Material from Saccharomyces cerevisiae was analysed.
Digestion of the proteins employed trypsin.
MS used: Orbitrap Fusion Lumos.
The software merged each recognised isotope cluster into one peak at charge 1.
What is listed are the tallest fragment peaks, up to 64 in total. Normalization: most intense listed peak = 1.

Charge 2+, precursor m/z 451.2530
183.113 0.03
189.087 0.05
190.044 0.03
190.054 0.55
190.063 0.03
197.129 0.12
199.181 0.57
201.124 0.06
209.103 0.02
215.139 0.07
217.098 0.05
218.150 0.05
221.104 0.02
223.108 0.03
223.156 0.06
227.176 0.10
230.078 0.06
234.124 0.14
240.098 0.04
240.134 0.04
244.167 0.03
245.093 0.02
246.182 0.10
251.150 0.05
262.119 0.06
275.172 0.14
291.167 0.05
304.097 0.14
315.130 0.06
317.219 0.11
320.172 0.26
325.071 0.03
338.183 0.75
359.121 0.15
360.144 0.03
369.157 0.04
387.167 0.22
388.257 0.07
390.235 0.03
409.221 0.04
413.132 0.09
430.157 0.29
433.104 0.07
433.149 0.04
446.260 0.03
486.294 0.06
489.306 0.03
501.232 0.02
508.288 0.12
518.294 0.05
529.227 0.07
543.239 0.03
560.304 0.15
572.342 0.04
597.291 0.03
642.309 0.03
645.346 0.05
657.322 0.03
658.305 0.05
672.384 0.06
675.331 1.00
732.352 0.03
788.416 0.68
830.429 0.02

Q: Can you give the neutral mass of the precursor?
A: Take the m/z, subtract 1.00728, multiply what remains by 2, and you get 900.491 Da.

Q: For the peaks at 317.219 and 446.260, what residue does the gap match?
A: Delta = 129.041; match: glutamate (E) (residue mass 129.043).

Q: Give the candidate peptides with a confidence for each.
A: LLDNEAVK, confident, 99%

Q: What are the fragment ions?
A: a2 199.181, b2 227.176, y2 246.182, int. NEA 315.130, y3 317.219, int. DNE 359.121, int. DNEA 430.157, y4 446.260, y5 560.304, y6-H2O 657.322, y6-NH3 658.305, y6 675.331, y7 788.416

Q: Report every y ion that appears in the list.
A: y2, y3, y4, y5, y6 and y7.

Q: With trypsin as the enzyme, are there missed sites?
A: No site was missed.

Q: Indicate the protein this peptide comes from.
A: Transcription initiation factor TFIID subunit 1 (TAF1, P46677), residues 744 to 751.